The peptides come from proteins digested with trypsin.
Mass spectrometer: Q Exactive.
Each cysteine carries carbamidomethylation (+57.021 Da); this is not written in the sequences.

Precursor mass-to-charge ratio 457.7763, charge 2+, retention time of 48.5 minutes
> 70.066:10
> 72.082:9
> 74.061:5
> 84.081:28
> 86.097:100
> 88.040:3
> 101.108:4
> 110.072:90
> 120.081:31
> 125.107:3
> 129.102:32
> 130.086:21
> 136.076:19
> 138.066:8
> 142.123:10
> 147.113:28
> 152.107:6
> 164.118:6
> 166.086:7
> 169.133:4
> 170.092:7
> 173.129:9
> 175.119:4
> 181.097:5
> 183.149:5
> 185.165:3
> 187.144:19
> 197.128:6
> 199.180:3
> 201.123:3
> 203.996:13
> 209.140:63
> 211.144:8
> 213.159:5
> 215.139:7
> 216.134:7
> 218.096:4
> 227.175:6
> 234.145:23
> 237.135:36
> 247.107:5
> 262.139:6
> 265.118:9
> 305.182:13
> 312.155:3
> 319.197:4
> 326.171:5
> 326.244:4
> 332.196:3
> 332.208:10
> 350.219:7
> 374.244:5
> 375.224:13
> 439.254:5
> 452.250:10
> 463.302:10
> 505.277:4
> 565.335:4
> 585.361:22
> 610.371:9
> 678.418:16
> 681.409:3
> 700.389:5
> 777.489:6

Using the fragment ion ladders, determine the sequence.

At charge 2+, a precursor m/z of 457.7763 gives a neutral mass of 913.538 Da.

From the C-terminus, the y series, with water plus one proton (19.018) as its origin:
y1 147.113: +128.095 = K
y2 234.145: +87.032 = S
y3 305.182: +71.037 = A
y4 452.250: +147.068 = F
y5 565.335: +113.085 = L/I
y6 678.418: +113.083 = L/I
y7 777.489: +99.071 = V
MH+ minus the last y ion: 137.06 = H

b series (read from the N-terminus; start 1.007, a proton):
b2 237.135: +236.128 = a gap that fits H + V (order open)
b3 350.219: +113.084 = L/I
b4 463.302: +113.083 = L/I
b5 610.371: +147.069 = F
b6 681.409: +71.038 = A
Subtracting water and the last b ion from MH+: 215.13 = a gap that fits K + S (order open)

Spectrum assigned to HVLLFASK (calc. 913.539 Da). Telling L from I takes more than these masses.

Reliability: 0.99
Peak labels: 72.08 = immonium V; 84.08 = immonium K-NH3; 86.10 = immonium L/I; 101.11 = immonium K; 110.07 = immonium H; 120.08 = immonium F; 129.10 = y1-H2O; 130.09 = y1-NH3; 147.11 = y1; 185.17 = int(VL-CO); 199.18 = int(LL-CO); 209.14 = a2; 213.16 = int(VL); 216.13 = y2-H2O; 227.18 = int(LL); 234.15 = y2; 237.14 = b2; 305.18 = y3; 326.24 = int(VLL); 332.20 = int(LFA); 332.21 = b3-H2O; 350.22 = b3; 374.24 = int(LLF); 452.25 = y4; 463.30 = b4; 565.34 = y5; 610.37 = b5; 678.42 = y6; 681.41 = b6; 777.49 = y7